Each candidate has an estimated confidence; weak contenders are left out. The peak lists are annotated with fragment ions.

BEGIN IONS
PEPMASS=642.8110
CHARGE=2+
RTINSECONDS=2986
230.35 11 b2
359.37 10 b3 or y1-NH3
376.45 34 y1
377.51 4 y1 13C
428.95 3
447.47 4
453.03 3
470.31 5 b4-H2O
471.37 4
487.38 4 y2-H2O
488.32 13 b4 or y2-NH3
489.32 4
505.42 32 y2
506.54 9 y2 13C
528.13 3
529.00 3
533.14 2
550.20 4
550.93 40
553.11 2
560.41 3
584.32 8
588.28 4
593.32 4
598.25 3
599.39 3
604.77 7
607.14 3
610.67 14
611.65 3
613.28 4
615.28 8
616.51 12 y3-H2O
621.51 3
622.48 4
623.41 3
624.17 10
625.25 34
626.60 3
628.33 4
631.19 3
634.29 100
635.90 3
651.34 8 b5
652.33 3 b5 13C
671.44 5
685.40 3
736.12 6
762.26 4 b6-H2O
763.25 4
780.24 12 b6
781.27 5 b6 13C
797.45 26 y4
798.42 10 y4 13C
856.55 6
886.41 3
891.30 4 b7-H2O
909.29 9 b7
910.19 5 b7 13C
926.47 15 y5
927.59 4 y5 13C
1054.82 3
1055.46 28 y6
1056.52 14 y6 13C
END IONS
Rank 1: TQEEYEEK(tmt) (99%)
Modified residues: a TMT 6/10/11-plex tag on K8
Formula: C52[13C]4H86N11[15N]O22
Backbone bonds with an ion: 6 of 7
Protein match: Versican core protein (Vcan, Q62059)
Protein positions: 2721-2728
Order taken from the database: T1-Q2

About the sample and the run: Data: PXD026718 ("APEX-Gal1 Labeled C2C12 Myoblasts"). Material from Mus musculus was analysed. Sample details: strain: C2C12; material: myoblast cells; treatment: APEX-galectin-1 proximity labeling; extract: streptavidin enrichment of biotinylated proteins. Proteins were subjected to digestion with trypsin. Acquisition details: instrument Orbitrap Fusion, fragmentation CID. Low-resolution MS/MS; allow 0.5 m/z on fragment masses.